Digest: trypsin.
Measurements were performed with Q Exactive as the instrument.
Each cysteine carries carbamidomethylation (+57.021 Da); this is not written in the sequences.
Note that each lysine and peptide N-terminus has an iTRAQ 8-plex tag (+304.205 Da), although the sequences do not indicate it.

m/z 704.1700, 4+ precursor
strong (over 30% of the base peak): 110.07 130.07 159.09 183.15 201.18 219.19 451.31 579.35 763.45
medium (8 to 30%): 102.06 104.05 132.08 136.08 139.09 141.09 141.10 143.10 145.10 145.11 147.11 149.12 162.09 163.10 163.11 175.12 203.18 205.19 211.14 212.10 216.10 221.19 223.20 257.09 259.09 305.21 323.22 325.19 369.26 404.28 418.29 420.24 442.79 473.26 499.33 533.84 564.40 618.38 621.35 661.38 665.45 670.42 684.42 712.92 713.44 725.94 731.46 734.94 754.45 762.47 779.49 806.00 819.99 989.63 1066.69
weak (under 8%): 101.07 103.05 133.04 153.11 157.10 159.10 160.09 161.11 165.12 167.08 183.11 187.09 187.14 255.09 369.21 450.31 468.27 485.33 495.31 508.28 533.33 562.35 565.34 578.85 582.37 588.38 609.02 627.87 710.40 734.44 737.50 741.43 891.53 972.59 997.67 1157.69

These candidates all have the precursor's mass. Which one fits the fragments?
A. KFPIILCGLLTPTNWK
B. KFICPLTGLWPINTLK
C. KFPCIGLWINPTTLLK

It is B, KFICPLTGLWPINTLK.

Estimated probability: 0.90
Ion assignments: [(451.31, "y1"), (564.40, "y2"), (665.45, "y3"), (779.49, "y4"), (989.63, "y6"), (495.31, "y6^2"), (737.50, "b1"), (369.26, "b1^2"), (442.79, "b2^2"), (997.67, "b3"), (499.33, "b3^2"), (1157.69, "b4"), (579.35, "b4^2"), (627.87, "b5^2"), (684.42, "b6^2"), (734.94, "b7^2"), (763.45, "b8^2"), (819.99, "b9^2"), (762.47, "y4-NH3"), (972.59, "y6-NH3"), (725.94, "b7-H2O^2"), (754.45, "b8-H2O^2"), (325.19, "int. PIN"), (369.21, "int. PLTG"), (133.04, "imm C(cam)"), (159.09, "imm W"), (305.21, "tag ion")]